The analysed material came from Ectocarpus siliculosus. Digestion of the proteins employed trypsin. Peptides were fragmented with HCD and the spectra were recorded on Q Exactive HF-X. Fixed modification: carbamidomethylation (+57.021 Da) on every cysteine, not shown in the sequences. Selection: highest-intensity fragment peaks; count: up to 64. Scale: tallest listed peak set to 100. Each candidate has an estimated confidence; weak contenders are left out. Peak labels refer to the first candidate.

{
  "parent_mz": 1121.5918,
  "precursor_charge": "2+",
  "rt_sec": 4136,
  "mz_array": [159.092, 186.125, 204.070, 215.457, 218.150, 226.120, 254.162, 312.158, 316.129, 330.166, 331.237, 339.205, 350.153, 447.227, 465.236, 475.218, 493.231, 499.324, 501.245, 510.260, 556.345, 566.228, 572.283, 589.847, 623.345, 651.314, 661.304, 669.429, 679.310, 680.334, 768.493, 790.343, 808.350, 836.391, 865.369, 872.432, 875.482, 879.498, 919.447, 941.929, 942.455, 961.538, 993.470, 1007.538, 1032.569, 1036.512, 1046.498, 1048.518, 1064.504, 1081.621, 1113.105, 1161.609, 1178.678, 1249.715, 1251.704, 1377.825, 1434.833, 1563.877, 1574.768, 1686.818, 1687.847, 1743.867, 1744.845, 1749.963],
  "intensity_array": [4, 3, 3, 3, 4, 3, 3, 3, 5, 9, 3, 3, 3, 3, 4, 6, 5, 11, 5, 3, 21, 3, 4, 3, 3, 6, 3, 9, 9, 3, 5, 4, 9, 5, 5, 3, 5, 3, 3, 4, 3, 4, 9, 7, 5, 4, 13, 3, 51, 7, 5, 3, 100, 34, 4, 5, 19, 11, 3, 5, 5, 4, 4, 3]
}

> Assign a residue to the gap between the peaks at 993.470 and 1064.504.
Gap: 71.034 | Match: alanine (A) | Residue mass: 71.037

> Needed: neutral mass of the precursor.
It is 2241.169 Da, since (m/z − 1.00728) × 2 gives that value.

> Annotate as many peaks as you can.
218.150  y2
331.237  y3
499.324  y5
556.345  y6
669.429  y7
768.493  y8
1081.621  y11
1178.678  y12
589.847  y12++
1249.715  y13
1377.825  y14
1434.833  y15
1563.877  y16
1749.963  y17
875.482  y17++
1007.538  y19++
330.166  b3
493.231  b4
679.310  b5
808.350  b6
865.369  b7
993.470  b8
1064.504  b9
1686.818  b15
1743.867  b16
872.432  b16++
312.158  b3-H2O
475.218  b4-H2O
661.304  b5-H2O
790.343  b6-H2O
1046.498  b9-H2O
572.283  b10-H2O++
465.236  a4
651.314  a5
1036.512  a9
186.125  GK internal
226.120  GPA internal
316.129  WE internal
339.205  LGPA internal
501.245  WEGK internal
510.260  PPSEV internal
566.228  DTYW internal
623.345  PPSEVL internal
159.092  immonium W

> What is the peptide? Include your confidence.
LDTYWEGKAPPSEVLGPALAK
ID confidence: 0.99

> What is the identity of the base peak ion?
The peak at m/z 1178.678 is y12: the last 12 residues (PPSEVLGPALAK), charge 1+.

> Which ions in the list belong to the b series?
b3, b4, b5, b6, b7, b8, b9, b15 and b16.